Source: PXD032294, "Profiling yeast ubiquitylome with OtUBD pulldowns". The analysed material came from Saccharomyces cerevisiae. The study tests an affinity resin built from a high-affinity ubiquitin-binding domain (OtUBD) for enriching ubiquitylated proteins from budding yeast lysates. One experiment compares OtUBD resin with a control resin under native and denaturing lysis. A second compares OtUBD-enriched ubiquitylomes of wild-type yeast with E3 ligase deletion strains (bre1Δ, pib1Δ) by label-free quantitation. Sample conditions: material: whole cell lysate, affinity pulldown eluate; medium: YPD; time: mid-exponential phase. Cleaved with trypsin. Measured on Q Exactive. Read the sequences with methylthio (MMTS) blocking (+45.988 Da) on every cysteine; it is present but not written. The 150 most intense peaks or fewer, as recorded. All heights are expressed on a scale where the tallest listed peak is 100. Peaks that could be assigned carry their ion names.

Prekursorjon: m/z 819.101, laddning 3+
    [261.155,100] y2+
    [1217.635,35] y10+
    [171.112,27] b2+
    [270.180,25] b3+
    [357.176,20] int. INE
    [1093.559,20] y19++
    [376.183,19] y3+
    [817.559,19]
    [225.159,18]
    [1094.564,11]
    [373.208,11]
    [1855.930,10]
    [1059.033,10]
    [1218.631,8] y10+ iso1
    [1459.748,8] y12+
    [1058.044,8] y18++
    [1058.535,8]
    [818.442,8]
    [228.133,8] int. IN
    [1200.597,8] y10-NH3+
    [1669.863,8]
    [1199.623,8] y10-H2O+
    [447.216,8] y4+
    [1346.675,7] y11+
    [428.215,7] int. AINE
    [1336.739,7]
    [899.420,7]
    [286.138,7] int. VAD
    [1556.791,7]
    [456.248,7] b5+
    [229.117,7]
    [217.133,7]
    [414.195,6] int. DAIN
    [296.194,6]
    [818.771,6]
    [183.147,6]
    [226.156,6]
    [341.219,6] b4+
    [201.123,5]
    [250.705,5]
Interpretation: IGVADAINELLEPIRQEFADNK
Chance of being right: 90%
Mods: none
Chemical formula: C108H175N29O36
Calculated mass: 2454.2755 Da
Backbone bonds with an ion: 10 of 21
Protein match: Tyrosine--tRNA ligase (TYS1, A6ZUJ6)
Residues: 324-345
Neutral mass: 2454.281 Da